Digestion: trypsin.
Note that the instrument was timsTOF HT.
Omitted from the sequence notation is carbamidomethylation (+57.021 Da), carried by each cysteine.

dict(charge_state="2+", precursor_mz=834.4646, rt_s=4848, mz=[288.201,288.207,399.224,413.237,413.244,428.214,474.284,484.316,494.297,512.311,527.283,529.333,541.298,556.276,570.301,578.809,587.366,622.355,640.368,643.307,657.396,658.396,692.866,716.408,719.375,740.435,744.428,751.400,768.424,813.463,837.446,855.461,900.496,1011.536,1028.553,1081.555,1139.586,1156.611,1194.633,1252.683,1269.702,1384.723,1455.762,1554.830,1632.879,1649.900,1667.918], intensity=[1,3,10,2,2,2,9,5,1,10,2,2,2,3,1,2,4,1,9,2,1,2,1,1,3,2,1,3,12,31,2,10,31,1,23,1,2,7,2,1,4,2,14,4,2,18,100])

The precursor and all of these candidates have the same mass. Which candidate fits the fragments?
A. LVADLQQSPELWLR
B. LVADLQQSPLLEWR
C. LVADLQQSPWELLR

The answer is A. A count of matched b and y ions gives 21 for A, 16 for B and 17 for C.

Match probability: 0.99
Ions assigned:
parent 1667.92
y7 900.50
y6 813.46
y8 1028.55
y12 1455.76
b7 768.42
b5 512.31
b4 399.22
b8 855.46
b6 640.37
y3 474.28
y9 1156.61
a5 484.32
y13 1554.83
y10 1269.70
y4 587.37
y12-H2O++ 719.38
b7-NH3 751.40
b8-H2O 837.45
y11 1384.72
internal ADLQ 428.21
y9++ 578.81
b11 1194.63
y9-NH3 1139.59
a7 740.44
y5 716.41
y2 288.20
y11++ 692.87
y9-NH3++ 570.30
b10 1081.56
y8-NH3 1011.54
b5-H2O 494.30
b6-H2O 622.36